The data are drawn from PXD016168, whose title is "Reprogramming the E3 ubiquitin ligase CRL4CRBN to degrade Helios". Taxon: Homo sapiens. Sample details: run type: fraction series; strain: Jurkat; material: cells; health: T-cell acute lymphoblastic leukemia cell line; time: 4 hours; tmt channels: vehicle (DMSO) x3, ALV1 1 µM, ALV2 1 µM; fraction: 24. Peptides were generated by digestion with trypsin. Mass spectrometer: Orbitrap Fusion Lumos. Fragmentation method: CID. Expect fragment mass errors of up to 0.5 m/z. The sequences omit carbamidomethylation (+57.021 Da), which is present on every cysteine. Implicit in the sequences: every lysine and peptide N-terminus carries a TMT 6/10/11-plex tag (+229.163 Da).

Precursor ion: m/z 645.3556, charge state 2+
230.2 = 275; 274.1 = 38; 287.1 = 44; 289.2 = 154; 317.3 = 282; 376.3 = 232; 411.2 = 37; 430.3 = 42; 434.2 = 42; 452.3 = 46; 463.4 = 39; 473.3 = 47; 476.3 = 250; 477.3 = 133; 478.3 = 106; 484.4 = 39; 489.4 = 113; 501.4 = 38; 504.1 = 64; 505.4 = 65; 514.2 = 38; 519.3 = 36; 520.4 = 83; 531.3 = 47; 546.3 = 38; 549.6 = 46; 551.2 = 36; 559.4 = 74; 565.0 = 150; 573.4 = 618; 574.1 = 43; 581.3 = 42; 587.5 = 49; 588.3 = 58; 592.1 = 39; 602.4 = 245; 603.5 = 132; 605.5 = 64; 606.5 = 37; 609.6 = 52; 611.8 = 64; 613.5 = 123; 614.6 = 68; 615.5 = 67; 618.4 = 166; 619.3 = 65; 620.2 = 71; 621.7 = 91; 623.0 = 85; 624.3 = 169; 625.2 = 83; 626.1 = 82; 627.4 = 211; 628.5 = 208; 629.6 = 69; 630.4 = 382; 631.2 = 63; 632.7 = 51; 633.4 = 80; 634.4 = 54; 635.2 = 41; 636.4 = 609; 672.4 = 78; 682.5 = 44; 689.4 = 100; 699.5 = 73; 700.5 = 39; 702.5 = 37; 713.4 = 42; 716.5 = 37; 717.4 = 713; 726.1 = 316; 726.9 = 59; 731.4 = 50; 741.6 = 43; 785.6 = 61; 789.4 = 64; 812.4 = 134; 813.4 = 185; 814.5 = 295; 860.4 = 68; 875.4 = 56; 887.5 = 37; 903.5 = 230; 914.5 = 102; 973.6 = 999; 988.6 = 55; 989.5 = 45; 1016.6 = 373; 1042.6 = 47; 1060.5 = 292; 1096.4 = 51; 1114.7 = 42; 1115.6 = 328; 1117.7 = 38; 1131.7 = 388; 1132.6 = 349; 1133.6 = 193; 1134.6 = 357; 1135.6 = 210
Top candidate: SPSSEWLVR (0.99)
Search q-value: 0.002
Protein match: G patch domain-containing protein 2-like (GPATCH2L, Q9NWQ4)
Location: 447-455
Order taken from the database: P2-S3
Interpreted peaks: 573.4 [y(4)] | 702.5 [y(5)] | 789.4 [y(6)] | 973.6 [y(8)] | 317.3 [b(1)] | 501.4 [b(3)] | 588.3 [b(4)] | 717.4 [b(5)] | 903.5 [b(6)] | 1016.6 [b(7)] | 1115.6 [b(8)] | 289.2 [a(1)] | 473.3 [a(3)] | 689.4 [a(5)] | 988.6 [a(7)] | 636.4 [p-H2O^2+]